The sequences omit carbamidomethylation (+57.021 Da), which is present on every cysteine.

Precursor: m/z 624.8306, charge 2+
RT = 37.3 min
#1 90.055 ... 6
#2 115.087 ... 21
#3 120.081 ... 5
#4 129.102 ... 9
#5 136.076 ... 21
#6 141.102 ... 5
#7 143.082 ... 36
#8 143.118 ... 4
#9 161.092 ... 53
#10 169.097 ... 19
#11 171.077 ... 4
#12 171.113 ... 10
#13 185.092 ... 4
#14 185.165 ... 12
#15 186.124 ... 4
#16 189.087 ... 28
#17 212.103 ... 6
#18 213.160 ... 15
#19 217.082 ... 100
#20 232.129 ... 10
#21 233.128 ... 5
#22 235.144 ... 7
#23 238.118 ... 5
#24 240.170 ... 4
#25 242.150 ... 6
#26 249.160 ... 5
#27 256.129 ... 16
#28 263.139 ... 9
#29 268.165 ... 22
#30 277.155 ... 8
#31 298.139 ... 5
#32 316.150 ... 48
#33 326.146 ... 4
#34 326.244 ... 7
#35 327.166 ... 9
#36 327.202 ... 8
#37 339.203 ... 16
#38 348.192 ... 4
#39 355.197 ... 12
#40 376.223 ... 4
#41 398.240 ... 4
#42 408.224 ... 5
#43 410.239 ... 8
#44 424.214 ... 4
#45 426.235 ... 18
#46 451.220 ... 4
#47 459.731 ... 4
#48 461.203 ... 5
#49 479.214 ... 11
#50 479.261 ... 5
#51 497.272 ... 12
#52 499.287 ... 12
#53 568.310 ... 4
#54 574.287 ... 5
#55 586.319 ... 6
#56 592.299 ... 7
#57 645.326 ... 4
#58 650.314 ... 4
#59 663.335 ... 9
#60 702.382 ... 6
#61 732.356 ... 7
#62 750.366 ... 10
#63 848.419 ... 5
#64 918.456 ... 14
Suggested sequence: SEVYLASPAVAAA (high, 99%)
Molecular formula: C56H89N13O19 | Monoisotopic mass: 1247.6398 Da | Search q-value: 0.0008 | From protein: 3-isopropylmalate dehydratase large subunit (leuC, L7VPK0) | Protein positions: 394-406 | Protein's organism: Thermoclostridium stercorarium | Measured neutral mass: 1247.647 Da | Termini: one end was not made by the enzyme
Explained peaks:
#1 90.055 ... 6 y1
#2 115.087 ... 21 unknown
#3 120.081 ... 5 unknown
#4 129.102 ... 9 unknown
#5 136.076 ... 21 Y immonium
#6 141.102 ... 5 int PA-CO
#7 143.082 ... 36 y2-H2O
#8 143.118 ... 4 int AV-CO
#9 161.092 ... 53 y2
#10 169.097 ... 19 int PA
#11 171.077 ... 4 unknown
#12 171.113 ... 10 int AV
#13 185.092 ... 4 int SP
#14 185.165 ... 12 unknown
#15 186.124 ... 4 unknown
#16 189.087 ... 28 a2
#17 212.103 ... 6 unknown
#18 213.160 ... 15 unknown
#19 217.082 ... 100 b2
#20 232.129 ... 10 y3
#21 233.128 ... 5 unknown
#22 235.144 ... 7 int VY-CO
#23 238.118 ... 5 int ASP-H2O
#24 240.170 ... 4 unknown
#25 242.150 ... 6 int AVA
#26 249.160 ... 5 int YL-CO
#27 256.129 ... 16 int ASP
#28 263.139 ... 9 int VY
#29 268.165 ... 22 int PAV
#30 277.155 ... 8 int YL
#31 298.139 ... 5 b3-H2O
#32 316.150 ... 48 b3
#33 326.146 ... 4 unknown
#34 326.244 ... 7 unknown
#35 327.166 ... 9 int ASPA
#36 327.202 ... 8 unknown
#37 339.203 ... 16 int PAVA
#38 348.192 ... 4 int YLA
#39 355.197 ... 12 int SPAV
#40 376.223 ... 4 int VYL
#41 398.240 ... 4 unknown
#42 408.224 ... 5 unknown
#43 410.239 ... 8 int PAVAA
#44 424.214 ... 4 unknown
#45 426.235 ... 18 unknown
#46 451.220 ... 4 a4
#47 459.731 ... 4 unknown
#48 461.203 ... 5 b4-H2O
#49 479.214 ... 11 b4
#50 479.261 ... 5 unknown
#51 497.272 ... 12 unknown
#52 499.287 ... 12 y6
#53 568.310 ... 4 y7-H2O
#54 574.287 ... 5 b5-H2O
#55 586.319 ... 6 y7
#56 592.299 ... 7 b5
#57 645.326 ... 4 b6-H2O
#58 650.314 ... 4 unknown
#59 663.335 ... 9 b6
#60 702.382 ... 6 unknown
#61 732.356 ... 7 b7-H2O
#62 750.366 ... 10 b7
#63 848.419 ... 5 unknown
#64 918.456 ... 14 b9

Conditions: Conditions of this sample: organism: SEM1b microbial consortium (Ruminiclostridium thermocellum, Coprothermobacter proteolyticus, Methanothermobacter thermautotrophicus and others); material: cells from culture; medium: spruce cellulose medium; time: 38 h. Protein digestion was performed with trypsin. MS2 spectra: HCD, acquired on Q Exactive.